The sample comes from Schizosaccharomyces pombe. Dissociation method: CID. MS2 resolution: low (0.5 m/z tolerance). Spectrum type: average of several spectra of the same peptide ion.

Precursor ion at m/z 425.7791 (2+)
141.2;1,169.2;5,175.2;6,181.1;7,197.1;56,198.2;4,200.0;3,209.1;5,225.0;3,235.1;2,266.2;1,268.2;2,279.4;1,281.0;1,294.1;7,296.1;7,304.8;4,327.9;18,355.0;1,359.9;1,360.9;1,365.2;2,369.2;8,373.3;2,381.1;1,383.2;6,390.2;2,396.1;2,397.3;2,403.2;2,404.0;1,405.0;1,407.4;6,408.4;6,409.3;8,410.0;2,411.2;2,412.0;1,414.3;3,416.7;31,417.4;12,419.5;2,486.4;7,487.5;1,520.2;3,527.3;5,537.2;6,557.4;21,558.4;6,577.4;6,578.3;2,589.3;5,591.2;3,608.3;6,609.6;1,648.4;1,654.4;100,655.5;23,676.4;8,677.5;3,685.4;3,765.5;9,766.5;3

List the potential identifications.
* VPPALVVR - 99%

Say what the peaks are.
a2 at 169.2, y1 at 175.2, b2 at 197.1, b3 at 294.1, y6 2+ at 327.9, b4 at 365.2, y3 at 373.3, precursor-H2O 2+ at 416.7, y4 at 486.4, y4 iso1 at 487.5, y5 at 557.4, y5 iso1 at 558.4, b6 at 577.4, b6 iso1 at 578.3, y6 at 654.4, y6 iso1 at 655.5, b7 at 676.4, b7 iso1 at 677.5

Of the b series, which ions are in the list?
b2, b3, b4, b6 and b7.

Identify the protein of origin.
Exosome complex component rrp4 (rrp4, Q09704), residues 205 to 212.

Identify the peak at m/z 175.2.
m/z 175.2 corresponds to y1, i.e. the last residue (R), charge 1+.

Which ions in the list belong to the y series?
y1, y3, y4, y5 and y6.